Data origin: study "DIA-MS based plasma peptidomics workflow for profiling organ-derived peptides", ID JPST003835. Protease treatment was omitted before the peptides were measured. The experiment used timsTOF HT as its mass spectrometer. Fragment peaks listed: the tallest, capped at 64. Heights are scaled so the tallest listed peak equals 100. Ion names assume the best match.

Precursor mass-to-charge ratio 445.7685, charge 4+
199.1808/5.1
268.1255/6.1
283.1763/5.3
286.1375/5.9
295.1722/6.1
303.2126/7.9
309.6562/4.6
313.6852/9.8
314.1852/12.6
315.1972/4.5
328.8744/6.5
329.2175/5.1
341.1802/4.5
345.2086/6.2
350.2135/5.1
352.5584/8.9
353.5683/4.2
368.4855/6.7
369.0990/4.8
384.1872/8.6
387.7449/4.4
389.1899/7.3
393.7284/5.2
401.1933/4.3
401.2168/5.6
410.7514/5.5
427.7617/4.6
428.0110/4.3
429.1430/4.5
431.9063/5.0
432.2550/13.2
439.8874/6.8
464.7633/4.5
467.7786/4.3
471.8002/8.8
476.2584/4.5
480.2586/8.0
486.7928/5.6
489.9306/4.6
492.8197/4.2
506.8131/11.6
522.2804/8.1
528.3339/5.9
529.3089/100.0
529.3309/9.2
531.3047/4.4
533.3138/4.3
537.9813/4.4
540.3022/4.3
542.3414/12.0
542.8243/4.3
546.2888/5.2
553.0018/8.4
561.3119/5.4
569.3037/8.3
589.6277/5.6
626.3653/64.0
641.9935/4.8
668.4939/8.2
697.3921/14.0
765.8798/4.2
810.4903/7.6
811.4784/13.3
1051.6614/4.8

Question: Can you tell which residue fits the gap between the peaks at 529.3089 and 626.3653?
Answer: The peaks are 97.0564 apart, matching proline (P) with residue mass 97.0528.

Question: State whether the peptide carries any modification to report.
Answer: The answer is no.

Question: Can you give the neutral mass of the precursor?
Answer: 1779.045 Da, obtained as 4 × (m/z − 1.00728).

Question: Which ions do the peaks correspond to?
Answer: y2 = 303.2126 | y3 = 432.2550 | y4 = 529.3089 | y5 = 626.3653 | y5++ = 313.6852 | y6 = 697.3921 | y7 = 810.4903 | y9 = 1051.6614 | y14+++ = 537.9813 | y15++++ = 428.0110 | b10++ = 542.3414 | PST internal = 286.1375 | PPER internal = 480.2586

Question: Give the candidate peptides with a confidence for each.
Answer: APSTMKIKIIAPPERK 99%